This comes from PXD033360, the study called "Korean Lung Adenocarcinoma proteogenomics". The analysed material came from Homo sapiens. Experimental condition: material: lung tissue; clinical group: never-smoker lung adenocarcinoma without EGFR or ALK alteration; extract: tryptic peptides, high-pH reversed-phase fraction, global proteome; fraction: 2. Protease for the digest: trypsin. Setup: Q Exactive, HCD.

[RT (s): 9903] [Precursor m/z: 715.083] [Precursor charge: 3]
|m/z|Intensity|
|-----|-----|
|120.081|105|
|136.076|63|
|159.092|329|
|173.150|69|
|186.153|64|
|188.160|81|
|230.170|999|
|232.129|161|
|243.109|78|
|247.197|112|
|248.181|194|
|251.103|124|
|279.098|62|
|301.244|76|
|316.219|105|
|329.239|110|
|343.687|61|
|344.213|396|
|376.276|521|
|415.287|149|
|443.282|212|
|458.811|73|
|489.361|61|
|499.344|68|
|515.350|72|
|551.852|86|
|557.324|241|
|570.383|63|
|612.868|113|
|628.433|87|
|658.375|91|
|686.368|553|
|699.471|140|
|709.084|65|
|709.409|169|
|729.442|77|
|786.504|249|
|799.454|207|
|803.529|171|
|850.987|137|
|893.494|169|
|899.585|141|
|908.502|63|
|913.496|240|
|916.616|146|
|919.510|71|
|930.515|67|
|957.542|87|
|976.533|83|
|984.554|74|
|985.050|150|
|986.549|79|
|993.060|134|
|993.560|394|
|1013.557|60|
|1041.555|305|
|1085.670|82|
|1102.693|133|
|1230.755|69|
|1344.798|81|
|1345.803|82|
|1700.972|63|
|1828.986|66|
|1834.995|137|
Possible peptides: {"(+229.16)-NVNELNQWLSALRK(+229.16)": "99%"}
Molecular formula: C90[13C]8H161N25[15N]2O26 | Calculated mass: 2142.2315 Da | Intensity explained: 68% | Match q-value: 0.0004 | From protein: RasGAP-activating-like protein 1 (RASAL1, O95294) | Location: 656-669 | Neutral mass: 2142.227 Da | Residues the ladder does not order: S10-R13
Ions assigned: 159.092 imm. W; 230.170 cleaved tag; 243.109 int(NQ); 316.219 a1+; 344.213 b1+; 376.276 y1+; 415.287 a2+; 443.282 b2+; 458.811 y6++; 515.350 y2-NH3+; 551.852 y7++; 557.324 b3+; 628.433 y3-NH3+; 658.375 a4+; 686.368 b4+; 699.471 y4-NH3+; 709.084 prec-H2O+++; 709.409 prec-NH3+++; 729.442 y10++; 786.504 y5-NH3+; 799.454 b5+; 803.529 y5+; 850.987 y12++; 899.585 y6-NH3+; 913.496 b6+; 916.616 y6+; 1013.557 a7+; 1041.555 b7+; 1085.670 y7-NH3+; 1102.693 y7+; 1230.755 y8+; 1344.798 y9+; 1345.803 y9+ M+1; 1700.972 y12+